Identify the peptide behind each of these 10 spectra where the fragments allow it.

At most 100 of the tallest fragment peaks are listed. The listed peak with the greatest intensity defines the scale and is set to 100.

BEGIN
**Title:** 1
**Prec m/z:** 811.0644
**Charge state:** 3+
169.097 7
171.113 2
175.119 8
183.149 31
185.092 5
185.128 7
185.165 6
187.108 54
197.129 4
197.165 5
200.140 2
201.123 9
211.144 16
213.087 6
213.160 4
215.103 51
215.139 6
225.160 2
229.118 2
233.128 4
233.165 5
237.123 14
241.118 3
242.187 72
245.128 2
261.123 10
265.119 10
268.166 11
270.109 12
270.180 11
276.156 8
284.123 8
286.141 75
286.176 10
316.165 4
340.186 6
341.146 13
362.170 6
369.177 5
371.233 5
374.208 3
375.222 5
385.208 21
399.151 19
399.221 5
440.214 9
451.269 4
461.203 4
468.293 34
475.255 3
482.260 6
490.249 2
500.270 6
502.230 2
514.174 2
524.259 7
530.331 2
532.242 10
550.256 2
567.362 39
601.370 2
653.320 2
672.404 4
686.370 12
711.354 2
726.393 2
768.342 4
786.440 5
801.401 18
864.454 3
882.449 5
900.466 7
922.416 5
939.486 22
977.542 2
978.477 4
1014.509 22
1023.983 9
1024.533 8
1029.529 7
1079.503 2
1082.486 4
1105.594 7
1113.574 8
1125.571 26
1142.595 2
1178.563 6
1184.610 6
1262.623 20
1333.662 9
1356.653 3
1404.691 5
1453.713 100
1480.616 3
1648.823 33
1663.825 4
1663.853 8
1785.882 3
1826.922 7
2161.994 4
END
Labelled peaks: 242.187: a(2); 567.362: y(5); 468.293: y(4); 1648.823: y(15); 1125.571: y(10); 939.486: y(9); 385.208: b(3); 1262.623: y(11); 399.151: int(DPAD); 270.180: b(2); 1023.983: y(19)^2+; 1333.662: y(12); 175.119: y(1); 284.123: int(DPA); 524.259: int(PFAAH); 482.260: b(4); 1404.691: y(13); 451.269: y(4)-NH3; 316.165: int(PFA); 2161.994: y(20); 864.454: y(8)-H2O; 1079.503: b(20)^2+
Best match: [Carbamidomethyl]-VLDPADDPFAAHWGAEDVPPVR, 70% or anything else, 30%

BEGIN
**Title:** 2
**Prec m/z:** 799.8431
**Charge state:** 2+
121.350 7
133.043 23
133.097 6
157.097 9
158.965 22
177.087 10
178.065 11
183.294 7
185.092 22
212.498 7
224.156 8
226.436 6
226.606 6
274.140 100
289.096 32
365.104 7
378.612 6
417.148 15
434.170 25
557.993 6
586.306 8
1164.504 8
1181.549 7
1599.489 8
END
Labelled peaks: 274.140: y(3); 289.096: b(2); 434.170: y(4); 133.043: a(1); 185.092: int(PS); 177.087: y(2); 157.097: int(PS-CO)
Best match: C[Carbamidomethyl]QQPGHIQSQC[Carbamidomethyl]PSA as its M+1 isotope, 90%
Chemical formula: C63H100N22O23S2
Theoretical neutral mass: 1596.6773 Da
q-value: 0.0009

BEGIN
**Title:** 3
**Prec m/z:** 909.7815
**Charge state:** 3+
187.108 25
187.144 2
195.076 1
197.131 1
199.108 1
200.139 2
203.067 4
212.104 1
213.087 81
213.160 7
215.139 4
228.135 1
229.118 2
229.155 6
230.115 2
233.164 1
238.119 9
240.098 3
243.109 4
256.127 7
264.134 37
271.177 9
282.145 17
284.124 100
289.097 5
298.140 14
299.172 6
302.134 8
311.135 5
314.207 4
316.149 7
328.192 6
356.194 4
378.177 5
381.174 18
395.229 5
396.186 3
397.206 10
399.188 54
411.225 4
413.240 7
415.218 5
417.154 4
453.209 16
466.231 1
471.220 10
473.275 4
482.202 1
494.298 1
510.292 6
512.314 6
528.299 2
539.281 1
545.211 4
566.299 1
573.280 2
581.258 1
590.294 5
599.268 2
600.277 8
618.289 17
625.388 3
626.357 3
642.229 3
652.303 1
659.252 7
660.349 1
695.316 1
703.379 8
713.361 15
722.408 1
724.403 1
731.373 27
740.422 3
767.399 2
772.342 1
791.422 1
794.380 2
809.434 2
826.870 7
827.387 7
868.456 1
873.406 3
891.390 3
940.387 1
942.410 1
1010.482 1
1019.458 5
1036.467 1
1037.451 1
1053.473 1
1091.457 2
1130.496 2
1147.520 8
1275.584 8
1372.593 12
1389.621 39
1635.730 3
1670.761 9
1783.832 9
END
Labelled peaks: 284.124: y(3)-H2O; 213.087: int(PD); 399.188: y(4); 1389.621: b(13); 731.373: b(8); 187.108: y(2); 381.174: y(4)-H2O; 618.289: b(7); 453.209: b(6)-H2O; 713.361: b(8)-H2O; 298.140: int(IDS-H2O); 1372.593: b(13)-NH3; 471.220: b(6); 397.206: int(LPDA); 1670.761: b(16)-H2O; 271.177: a(4); 1783.832: b(17)-H2O; 302.134: y(3); 600.277: b(7)-H2O; 1147.520: b(11); 1275.584: b(12); 703.379: a(8); 413.240: int(PTTI); 213.160: int(IV); 316.149: int(IDS); 299.172: b(4); 1019.458: b(10); 590.294: a(7); 289.097: int(C[Carbamidomethyl]Q); 415.218: int(VIDS); 356.194: b(5); 215.139: int(TI); 545.211: int(C[Carbamidomethyl]QQQ); 417.154: int(C[Carbamidomethyl]QQ); 314.207: int(TIV); 203.067: int(DS); 243.109: int(QN); 625.388: int(PTTIVI); 229.118: int(ID); 187.144: int(TI-CO); 1130.496: b(11)-NH3; 212.104: int(NP); 199.108: int(PT); 228.135: int(GGL)
Best match: AGGLGDFIC[Carbamidomethyl]QQQNPTTIVIDSLPDAP, 99%
Chemical formula: C118H187N31O41S
Theoretical neutral mass: 2726.3221 Da
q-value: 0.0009
Specificity: one end was not made by the enzyme

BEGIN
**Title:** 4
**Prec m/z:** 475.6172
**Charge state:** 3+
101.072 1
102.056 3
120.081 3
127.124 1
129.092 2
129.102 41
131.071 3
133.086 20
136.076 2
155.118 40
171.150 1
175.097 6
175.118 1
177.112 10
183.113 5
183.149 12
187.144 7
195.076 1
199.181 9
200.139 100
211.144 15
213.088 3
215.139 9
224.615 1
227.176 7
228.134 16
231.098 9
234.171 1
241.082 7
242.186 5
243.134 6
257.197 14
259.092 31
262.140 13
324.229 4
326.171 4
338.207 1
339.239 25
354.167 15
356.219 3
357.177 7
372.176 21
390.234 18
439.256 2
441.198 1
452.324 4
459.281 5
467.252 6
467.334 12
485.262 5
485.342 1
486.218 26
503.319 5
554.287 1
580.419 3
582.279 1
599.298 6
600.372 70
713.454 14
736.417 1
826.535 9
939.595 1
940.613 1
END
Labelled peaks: 200.139: a(2); 600.372: y(5); 259.092: int(EE); 486.218: b(4); 339.239: int(PLK); 372.176: int(IEE); 390.234: y(3); 228.134: b(2); 354.167: int(IEE-H2O); 211.144: int(LP); 713.454: y(6); 257.197: int(KK); 262.140: y(2); 467.334: int(PLKK); 183.149: int(LP-CO); 231.098: int(EE-CO); 199.181: int(IL-CO); 826.535: y(7); 215.139: int(IE-CO); 241.082: int(EE-H2O); 227.176: int(IL); 357.177: b(3); 243.134: int(IE); 599.298: b(5); 242.186: int(LK); 485.262: int(IEEI); 503.319: y(4); 324.229: int(LLP); 452.324: int(LPLK); 356.219: int(EIL); 102.056: immonium E; 338.207: int(EIL-H2O)
Best match: [Carbamidomethyl]-GIEEILLPLKKD, 70% or anything else, 30%

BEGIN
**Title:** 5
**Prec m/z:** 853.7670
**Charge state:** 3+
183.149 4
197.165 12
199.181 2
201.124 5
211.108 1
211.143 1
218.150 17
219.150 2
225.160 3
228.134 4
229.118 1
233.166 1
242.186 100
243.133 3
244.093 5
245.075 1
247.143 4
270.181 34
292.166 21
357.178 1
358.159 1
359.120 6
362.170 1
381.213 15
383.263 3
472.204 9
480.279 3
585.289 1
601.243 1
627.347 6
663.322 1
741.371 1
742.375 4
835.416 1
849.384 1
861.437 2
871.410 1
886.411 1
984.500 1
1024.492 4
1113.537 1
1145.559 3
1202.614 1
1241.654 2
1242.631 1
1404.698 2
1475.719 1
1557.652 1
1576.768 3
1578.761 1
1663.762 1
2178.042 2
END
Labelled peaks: 242.186: a(2); 270.181: b(2); 292.166: int(YK); 218.150: y(2); 381.213: y(3); 472.204: int(INED); 359.120: int(NED); 627.347: y(5); 201.124: y(2)-NH3; 244.093: int(NE); 228.134: int(IN); 742.375: y(6); 247.143: int(FV); 1576.768: y(13); 480.279: y(4); 383.263: b(3); 1145.559: y(19)^2+; 243.133: int(LE); 1241.654: y(10); 219.150: int(FV-CO); 1404.698: y(11); 1113.537: y(9); 1475.719: y(12); 358.159: int(EDL); 984.500: y(8); 357.178: int(INE); 871.410: y(7); 229.118: int(DL); 245.075: int(ED); 362.170: int(DFV); 741.371: b(6)
Best match: [Carbamidomethyl]-VIINEDLETAYKELEDFVYKA, 70% or anything else, 30%

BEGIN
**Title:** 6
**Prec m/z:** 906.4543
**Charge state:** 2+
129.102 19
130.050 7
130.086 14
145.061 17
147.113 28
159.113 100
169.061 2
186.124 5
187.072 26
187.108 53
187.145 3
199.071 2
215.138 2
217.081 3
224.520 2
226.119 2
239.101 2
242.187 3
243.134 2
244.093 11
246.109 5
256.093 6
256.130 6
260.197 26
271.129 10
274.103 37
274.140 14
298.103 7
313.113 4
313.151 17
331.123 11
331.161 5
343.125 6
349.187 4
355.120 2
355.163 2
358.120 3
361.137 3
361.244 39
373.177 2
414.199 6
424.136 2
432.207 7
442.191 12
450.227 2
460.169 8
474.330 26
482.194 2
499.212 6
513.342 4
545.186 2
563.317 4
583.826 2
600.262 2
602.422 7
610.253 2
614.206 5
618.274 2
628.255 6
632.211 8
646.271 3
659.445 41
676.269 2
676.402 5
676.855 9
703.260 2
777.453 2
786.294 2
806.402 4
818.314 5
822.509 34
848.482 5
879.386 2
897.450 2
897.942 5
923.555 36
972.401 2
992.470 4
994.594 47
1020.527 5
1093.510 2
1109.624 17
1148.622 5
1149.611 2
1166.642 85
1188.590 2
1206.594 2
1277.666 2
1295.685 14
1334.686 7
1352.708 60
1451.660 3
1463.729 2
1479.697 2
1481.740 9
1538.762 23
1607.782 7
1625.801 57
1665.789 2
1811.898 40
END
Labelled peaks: 159.113: a(2); 1166.642: y(11); 1352.708: y(13); 1625.801: y(16); 187.108: b(2); 994.594: y(9); 659.445: y(6); 1811.898: p; 361.244: y(3); 274.103: int(SGE); 923.555: y(8); 822.509: y(7); 147.113: y(1); 187.072: int(GE); 474.330: y(4); 260.197: y(2); 1538.762: y(15); 129.102: y(1)-H2O; 145.061: int(SG); 1109.624: y(10); 313.151: b(4)-H2O; 274.140: b(3); 1295.685: y(12); 130.086: y(1)-NH3; 442.191: b(5)-H2O; 244.093: int(GEG); 331.123: int(SGEG); 676.855: y(13)^2+; 1481.740: y(14); 1607.782: y(16)-H2O; 1334.686: y(13)-H2O; 602.422: y(5); 499.212: b(6)-H2O; 628.255: b(7)-H2O; 256.130: b(3)-H2O; 256.093: int(SGE-H2O); 1148.622: y(11)-H2O; 818.314: b(9); 897.942: p-NH3^2+; 331.161: b(4); 186.124: int(GK); 349.187: int(YGK); 1451.660: b(15); 187.145: int(LT-CO); 242.187: y(2)-H2O; 646.271: b(7); 618.274: a(7); 897.450: p-H2O^2+; 169.061: int(GE-H2O); 583.826: y(11)^2+; 1463.729: y(14)-H2O; 1665.789: b(17); 1149.611: y(11)-NH3; 972.401: b(11)-H2O; 1277.666: y(12)-H2O; 215.138: int(LT)
Best match: SVSGEGEGDATYGKLTLK, 99%
Chemical formula: C77H126N20O30
Theoretical neutral mass: 1810.8949 Da
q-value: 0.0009
Specificity: one end was not made by the enzyme

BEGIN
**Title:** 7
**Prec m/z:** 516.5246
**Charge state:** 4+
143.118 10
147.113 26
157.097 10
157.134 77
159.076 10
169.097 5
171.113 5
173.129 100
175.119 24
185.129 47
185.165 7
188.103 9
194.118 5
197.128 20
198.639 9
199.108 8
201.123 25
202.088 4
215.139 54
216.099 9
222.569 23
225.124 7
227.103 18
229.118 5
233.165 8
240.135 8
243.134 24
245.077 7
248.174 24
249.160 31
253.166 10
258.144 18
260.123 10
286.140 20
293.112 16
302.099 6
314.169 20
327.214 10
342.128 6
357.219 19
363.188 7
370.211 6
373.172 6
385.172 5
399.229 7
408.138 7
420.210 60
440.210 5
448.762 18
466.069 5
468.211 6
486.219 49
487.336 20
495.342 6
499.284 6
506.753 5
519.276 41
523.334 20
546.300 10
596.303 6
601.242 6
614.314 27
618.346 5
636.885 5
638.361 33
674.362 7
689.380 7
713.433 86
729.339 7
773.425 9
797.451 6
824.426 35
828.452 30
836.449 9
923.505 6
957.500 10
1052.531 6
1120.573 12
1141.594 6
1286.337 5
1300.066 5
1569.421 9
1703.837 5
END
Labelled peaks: 420.210: y(4); 519.276: y(5); 614.314: b(11)^2+; 147.113: y(1); 258.144: b(2); 159.076: b(1); 836.449: y(8); 240.135: b(2)-H2O; 363.188: y(3); 689.380: y(7); 618.346: y(6)
Best match: [Carbamidomethyl]-TVNTGIKDMIPFAVVGSEK, 40% or TVNTGIK[Carbamidomethyl]DMIPFAVVGSEK, 15% or TVNTGIKDM[Carbamidomethyl]IPFAVVGSEK, 5% or anything else, 40%

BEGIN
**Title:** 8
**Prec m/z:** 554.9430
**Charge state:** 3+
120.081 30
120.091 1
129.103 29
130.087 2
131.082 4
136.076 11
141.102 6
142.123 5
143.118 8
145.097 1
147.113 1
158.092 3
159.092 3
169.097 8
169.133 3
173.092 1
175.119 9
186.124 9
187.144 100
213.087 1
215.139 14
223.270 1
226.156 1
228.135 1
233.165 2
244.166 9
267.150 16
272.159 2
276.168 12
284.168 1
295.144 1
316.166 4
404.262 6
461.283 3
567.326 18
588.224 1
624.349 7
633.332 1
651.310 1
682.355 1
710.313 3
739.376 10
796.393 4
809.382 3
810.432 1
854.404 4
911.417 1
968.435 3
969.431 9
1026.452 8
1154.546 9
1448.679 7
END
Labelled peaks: none made
Best match: no peptide assigned

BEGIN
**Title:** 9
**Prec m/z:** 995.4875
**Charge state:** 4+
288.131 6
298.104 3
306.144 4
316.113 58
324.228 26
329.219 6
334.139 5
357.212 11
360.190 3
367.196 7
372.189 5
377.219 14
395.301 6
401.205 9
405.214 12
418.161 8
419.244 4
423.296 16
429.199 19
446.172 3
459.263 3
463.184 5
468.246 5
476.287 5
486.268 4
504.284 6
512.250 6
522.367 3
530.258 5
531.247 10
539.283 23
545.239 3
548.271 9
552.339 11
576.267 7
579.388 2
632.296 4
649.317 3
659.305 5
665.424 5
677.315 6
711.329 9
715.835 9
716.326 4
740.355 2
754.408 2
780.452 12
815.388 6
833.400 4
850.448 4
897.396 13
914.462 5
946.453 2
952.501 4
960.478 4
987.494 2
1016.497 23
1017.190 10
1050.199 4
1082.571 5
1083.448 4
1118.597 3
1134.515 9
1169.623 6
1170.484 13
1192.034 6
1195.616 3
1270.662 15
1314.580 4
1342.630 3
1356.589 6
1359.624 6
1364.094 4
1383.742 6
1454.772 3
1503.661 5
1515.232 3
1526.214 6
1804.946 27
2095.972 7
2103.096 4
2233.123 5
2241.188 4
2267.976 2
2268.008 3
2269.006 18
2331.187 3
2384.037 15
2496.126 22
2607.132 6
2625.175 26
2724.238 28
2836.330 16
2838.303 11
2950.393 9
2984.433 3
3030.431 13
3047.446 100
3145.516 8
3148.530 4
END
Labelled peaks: 3047.446: y(29); 316.113: b(3); 2724.238: y(26); 324.228: int(PIL); 2625.175: y(25); 1016.497: y(29)^3+; 539.283: y(5); 2496.126: y(24); 429.199: b(4); 423.296: int(VPIL); 1170.484: y(12); 897.396: y(9); 3030.431: y(29)-NH3; 405.214: int(FTGV); 357.212: int(TGVV); 552.339: int(PILVE); 401.205: a(4); 1134.515: y(22)^2+; 2950.393: y(28); 711.329: y(7); 548.271: a(5); 2095.972: y(20); 576.267: b(5); 367.196: y(3); 2607.132: y(25)-H2O; 1356.589: y(14); 677.315: b(6); 1192.034: y(23)^2+; 815.388: b(8)-H2O; 914.462: b(9)-H2O; 1503.661: y(15); 468.246: y(4); 665.424: int(PILVEL); 659.305: b(6)-H2O; 716.326: b(7)-H2O; 1083.448: y(11); 833.400: b(8); 306.144: int(FTG); 2268.008: y(22); 298.104: b(3)-H2O; 1515.232: y(29)-H2O^2+; 649.317: a(6); 946.453: y(27)^3+
Best match: GEELFTGVVPILVELDGDVNGH[Carbamidomethyl]KFSVSGEGEGDATYGK, 45% or GEELFTGVVPILVELDGDVNGHK[Carbamidomethyl]FSVSGEGEGDATYGK, 20% or anything else, 35%

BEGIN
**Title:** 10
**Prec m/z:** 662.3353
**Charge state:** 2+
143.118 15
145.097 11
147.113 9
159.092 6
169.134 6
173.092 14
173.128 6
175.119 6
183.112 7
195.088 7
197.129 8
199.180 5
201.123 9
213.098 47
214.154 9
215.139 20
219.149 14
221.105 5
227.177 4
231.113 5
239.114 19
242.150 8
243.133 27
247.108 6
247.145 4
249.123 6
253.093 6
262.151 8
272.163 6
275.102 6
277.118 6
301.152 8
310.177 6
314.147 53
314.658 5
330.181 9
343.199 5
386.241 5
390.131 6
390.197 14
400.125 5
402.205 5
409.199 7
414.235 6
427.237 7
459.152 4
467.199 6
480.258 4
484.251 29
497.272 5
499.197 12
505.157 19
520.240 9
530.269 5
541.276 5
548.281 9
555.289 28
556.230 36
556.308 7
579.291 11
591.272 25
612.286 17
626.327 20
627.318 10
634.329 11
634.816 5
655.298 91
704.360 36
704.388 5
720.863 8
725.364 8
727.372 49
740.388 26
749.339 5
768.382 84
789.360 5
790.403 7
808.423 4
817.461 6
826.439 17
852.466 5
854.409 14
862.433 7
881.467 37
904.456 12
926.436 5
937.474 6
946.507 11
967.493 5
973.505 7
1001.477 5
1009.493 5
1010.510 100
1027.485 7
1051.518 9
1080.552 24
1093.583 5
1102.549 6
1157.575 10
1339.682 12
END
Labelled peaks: 243.133: b(2); 1080.552: y(9); 215.139: a(2); 147.113: y(1); 201.123: y(2)-NH3; 556.308: b(5)-H2O; 862.433: y(7); 159.092: immonium W; 749.339: y(6); 1009.493: y(8)
Best match: IEAFLEEWSAK as its M+1 isotope, 50% or anything else, 50%

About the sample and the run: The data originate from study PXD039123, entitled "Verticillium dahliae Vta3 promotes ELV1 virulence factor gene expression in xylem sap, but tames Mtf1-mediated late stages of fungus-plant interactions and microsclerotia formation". The sample analysed here came from Verticillium dahliae JR2. Protease used: trypsin. The measurements were made on Q Exactive HF. The software merged each recognised isotope cluster into one peak at charge 1.